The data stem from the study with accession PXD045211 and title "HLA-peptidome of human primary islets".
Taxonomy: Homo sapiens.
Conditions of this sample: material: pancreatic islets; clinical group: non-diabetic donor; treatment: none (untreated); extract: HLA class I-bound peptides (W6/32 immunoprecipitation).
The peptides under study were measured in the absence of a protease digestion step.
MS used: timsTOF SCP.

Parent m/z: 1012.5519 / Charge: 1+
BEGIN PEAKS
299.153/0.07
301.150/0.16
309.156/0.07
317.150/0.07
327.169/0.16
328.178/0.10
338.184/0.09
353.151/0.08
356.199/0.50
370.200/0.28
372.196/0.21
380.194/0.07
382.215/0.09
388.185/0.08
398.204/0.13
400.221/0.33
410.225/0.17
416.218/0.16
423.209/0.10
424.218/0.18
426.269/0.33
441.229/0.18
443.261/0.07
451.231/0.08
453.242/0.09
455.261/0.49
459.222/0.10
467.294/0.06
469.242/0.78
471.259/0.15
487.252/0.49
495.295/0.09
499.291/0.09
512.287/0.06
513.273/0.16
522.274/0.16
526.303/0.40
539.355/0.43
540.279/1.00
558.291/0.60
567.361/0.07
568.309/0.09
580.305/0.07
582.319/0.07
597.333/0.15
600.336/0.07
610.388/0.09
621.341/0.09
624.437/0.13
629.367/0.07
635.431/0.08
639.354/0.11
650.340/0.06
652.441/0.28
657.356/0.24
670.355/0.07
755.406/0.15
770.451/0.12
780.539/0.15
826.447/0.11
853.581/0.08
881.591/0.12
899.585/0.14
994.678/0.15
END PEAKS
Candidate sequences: {"SVASAAAVLSH": 0.99}
Modified residues: none; Elemental formula: C43H73N13O15; Theoretical neutral mass: 1011.5349 Da; Precursor mass error: +9.6 ppm; Share of listed intensity explained: 49%; Bonds covered: 7 of 10; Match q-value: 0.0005; Observed mass: 1011.545 Da; Residues the ladder does not order: S1-V2, S4-A5, S10-H11
Labelled peaks:
| m/z | ion |
|---|---|
| 356.199 | y3 |
| 455.261 | y4 |
| 526.303 | y5 |
| 597.333 | y6 |
| 755.406 | y8 |
| 826.447 | y9 |
| 416.218 | b5 |
| 487.252 | b6 |
| 558.291 | b7 |
| 657.356 | b8 |
| 770.451 | b9 |
| 338.184 | y3-H2O |
| 398.204 | b5-H2O |
| 469.242 | b6-H2O |
| 540.279 | b7-H2O |
| 639.354 | b8-H2O |
| 629.367 | a8 |
| 301.150 | internal ASAA |
Probably mixed in: IPLSKIKTL/1 at m/z 1012.69, with b5 539.355, b6 652.441, b7 780.539, b8 881.591, y8 899.585